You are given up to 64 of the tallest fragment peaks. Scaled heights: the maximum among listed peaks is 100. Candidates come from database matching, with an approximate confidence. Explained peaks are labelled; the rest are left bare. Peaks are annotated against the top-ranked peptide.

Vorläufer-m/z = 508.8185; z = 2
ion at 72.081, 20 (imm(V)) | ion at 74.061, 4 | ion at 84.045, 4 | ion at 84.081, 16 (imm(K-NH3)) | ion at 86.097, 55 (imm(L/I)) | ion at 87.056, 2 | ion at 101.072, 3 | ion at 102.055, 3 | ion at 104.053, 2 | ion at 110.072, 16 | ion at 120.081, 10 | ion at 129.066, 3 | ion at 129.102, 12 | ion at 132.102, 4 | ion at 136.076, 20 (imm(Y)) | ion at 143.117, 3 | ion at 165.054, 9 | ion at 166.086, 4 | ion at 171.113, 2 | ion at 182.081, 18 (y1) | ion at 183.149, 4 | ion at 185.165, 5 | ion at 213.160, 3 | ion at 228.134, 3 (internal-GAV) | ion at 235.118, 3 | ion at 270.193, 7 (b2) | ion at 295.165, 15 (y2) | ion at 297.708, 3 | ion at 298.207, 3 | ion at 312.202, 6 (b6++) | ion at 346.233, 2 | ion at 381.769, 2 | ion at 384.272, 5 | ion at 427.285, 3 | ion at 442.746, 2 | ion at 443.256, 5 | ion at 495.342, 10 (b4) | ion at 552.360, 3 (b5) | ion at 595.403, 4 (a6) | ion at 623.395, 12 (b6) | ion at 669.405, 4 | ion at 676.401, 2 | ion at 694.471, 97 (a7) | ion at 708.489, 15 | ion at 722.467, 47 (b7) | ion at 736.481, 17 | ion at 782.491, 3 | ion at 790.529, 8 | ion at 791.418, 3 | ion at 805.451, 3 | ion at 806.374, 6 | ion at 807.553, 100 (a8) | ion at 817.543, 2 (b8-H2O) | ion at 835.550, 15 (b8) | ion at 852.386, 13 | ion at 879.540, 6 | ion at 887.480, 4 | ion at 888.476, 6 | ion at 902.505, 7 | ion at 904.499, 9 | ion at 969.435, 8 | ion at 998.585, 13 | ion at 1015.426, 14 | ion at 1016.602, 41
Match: RLPKGAVLY (confidence 99%)
Modified residues: none
Explained intensity: 60%
Protein match: Large ribosomal subunit protein bL27m (MRPL27, Q9P0M9)
Protein positions: 119-127
Organism: Homo sapiens
Order not fixed by the main ion series: R1-L2, P3-K4

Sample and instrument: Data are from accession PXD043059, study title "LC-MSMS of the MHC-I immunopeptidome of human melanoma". Sample source (organism): Homo sapiens. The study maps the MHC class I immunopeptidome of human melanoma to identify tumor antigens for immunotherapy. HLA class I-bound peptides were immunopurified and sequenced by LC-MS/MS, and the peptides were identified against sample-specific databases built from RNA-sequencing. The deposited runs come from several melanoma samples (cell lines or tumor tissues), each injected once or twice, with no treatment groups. Experimental condition: extract: MHC class I immunoprecipitated peptides. There was no protease digestion in this experiment. Run on orbitrap.